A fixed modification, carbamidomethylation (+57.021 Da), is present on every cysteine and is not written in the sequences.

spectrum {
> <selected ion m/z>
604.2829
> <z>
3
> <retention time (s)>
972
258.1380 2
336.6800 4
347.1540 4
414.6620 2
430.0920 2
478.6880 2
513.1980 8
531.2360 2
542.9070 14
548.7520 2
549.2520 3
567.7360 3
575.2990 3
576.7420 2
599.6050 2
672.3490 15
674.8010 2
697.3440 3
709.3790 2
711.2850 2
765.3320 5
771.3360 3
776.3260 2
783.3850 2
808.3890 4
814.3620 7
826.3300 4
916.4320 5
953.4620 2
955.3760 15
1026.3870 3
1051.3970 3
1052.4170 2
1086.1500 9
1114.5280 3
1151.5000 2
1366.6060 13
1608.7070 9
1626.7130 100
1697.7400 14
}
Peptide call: LAPYHDPTDEPVAEEK 0.99
Theoretical neutral mass: 1809.8421 Da
Error: -8.4 ppm
Intensity explained: 69%
Bonds covered: 8 of 15
Taxon: Periconia digitata
Fragment assignments: y5 (575.2990), y6 (672.3490), y6++ (336.6800), y8 (916.4320), y10 (1114.5280), y12 (1366.6060), y13++ (765.3320), y14 (1626.7130), y14+++ (542.9070), y15 (1697.7400), b6 (697.3440), y2-H2O (258.1380), y7-H2O (783.3850), y10-H2O++ (548.7520), y10-NH3++ (549.2520), y12-H2O++ (674.8010), y14-H2O (1608.7070)

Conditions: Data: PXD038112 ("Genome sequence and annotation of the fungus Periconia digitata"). organism=Periconia digitata. Cleaved with trypsin. Tandem mass spectra were obtained on timsTOF Pro.